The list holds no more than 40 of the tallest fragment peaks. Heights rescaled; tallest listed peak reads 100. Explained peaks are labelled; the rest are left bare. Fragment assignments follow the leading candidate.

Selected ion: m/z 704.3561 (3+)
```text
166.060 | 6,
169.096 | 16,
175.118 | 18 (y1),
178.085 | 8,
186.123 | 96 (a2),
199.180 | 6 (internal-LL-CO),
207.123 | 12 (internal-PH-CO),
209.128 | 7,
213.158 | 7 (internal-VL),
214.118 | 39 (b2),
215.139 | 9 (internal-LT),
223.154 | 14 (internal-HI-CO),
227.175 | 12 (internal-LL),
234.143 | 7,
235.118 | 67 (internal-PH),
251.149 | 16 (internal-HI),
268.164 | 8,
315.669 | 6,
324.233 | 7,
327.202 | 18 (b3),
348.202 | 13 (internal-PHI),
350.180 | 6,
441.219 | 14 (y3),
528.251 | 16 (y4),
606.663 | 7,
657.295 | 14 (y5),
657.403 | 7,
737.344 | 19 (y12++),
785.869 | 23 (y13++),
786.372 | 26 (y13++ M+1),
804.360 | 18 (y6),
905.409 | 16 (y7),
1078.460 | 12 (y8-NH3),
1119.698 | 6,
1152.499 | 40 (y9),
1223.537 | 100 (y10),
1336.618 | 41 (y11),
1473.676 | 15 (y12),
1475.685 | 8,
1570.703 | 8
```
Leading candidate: NVLLTPHIAGW(kyn)TFESHER
Est. probability: 90%
Calculated monoisotopic mass: 2110.0596 Da
Precursor mass error: -6.2 ppm
Taxon: Flavobacterium johnsoniae
Observed mass: 2110.046 Da

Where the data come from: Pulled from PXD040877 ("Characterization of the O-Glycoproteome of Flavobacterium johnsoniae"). Origin (species): Flavobacterium johnsoniae UW101. The sample: strain: UW101; material: soluble fraction; extract: SDS-PAGE gel bands, trypsin digest. Digestion enzyme: trypsin. Recorded on Orbitrap Fusion Lumos.